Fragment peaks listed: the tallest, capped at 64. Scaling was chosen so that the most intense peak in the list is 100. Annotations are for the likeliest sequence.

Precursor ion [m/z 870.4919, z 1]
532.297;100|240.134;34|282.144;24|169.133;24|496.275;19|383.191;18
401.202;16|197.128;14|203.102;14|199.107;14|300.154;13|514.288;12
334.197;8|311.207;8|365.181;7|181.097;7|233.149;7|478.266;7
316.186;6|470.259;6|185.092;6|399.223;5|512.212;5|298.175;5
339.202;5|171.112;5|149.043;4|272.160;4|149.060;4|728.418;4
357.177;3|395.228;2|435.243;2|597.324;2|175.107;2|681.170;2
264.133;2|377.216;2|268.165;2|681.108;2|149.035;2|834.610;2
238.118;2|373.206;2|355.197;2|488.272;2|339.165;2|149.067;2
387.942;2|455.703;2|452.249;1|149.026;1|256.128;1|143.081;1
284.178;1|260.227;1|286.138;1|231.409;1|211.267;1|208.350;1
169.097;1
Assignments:
ion	m/z
y2 +TL	233.149
y3 +T	334.197
y4 +T	435.243
y5 +P	532.297
y7 +PV	728.418
b2 +AA	143.081
b3 +P	240.134
b4 +V	339.202
y3-H2O	316.186
y5-H2O	514.288
a4	311.207
int(APV)	268.165
int(PTT-H2O)	282.144
int(VPT)	298.175
int(PTT)	300.154
int(PVPT)	395.228
int(VPTT)	399.223
int(PTTT)	401.202
int(PVPTT)	496.275
int(PVPTTT)	597.324
ID: AAPVPTTTL
Confidence: 99%
Other contenders: none found
Modified residues: none | Molecular formula: C39H67N9O13 | Intensity explained: 60% | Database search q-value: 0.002 | Taxon: Homo sapiens | Neutral mass: 869.485 Da | Order not shown by the fragments: T8-L9

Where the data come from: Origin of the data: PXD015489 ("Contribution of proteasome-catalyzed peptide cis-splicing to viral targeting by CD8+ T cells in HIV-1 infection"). Taxon: Homo sapiens. Recorded for this sample: strain: CD4.221 HLA-C*03:03 transfectant; material: B cell line cells; treatment: HIV-1 NL4-3 infection; extract: HLA class I-bound peptides (W6/32 immunoprecipitation). Which protease was used? None; the peptides were measured undigested. Acquisition instrument: Orbitrap Fusion Lumos.